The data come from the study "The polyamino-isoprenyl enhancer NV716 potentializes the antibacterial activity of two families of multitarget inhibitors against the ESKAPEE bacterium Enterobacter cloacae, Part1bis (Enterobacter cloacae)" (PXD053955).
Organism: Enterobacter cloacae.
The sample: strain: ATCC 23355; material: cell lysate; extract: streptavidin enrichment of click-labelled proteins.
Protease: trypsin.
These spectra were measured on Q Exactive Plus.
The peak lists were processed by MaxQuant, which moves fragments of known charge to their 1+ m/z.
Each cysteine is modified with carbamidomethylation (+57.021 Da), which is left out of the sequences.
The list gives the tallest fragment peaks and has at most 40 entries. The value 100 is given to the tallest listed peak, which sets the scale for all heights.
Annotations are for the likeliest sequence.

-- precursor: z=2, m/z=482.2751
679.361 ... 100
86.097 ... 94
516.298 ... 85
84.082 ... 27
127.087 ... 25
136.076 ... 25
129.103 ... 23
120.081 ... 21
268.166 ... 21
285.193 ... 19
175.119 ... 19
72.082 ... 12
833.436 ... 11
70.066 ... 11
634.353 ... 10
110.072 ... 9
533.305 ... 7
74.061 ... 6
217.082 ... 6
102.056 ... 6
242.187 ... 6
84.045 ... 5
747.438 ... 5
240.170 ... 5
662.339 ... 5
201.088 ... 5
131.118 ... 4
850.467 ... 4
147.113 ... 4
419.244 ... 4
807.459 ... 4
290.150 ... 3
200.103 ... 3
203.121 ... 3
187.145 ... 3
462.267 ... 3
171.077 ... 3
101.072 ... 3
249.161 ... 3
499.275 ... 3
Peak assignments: 175.12 -> y1+ | 419.24 -> y3+ | 516.30 -> y4+ | 679.36 -> y5+ | 850.47 -> y6+ | 285.19 -> b2+ | 499.28 -> y4-NH3+ | 662.34 -> y5-NH3+ | 833.44 -> y6-NH3+ | 268.17 -> b2-NH3+ | 70.07 -> imm P | 86.10 -> imm L/I | 136.08 -> imm Y
Likeliest peptide: LK(carb)YPLMR - fairly confident, 90%
Modifications: carbamylation on K2; Elemental formula: C44H74N12O10S; Monoisotopic mass: 962.5372 Da; Mass error: -1.6 ppm; Bond coverage: 5 of 6; Measured neutral mass: 962.536 Da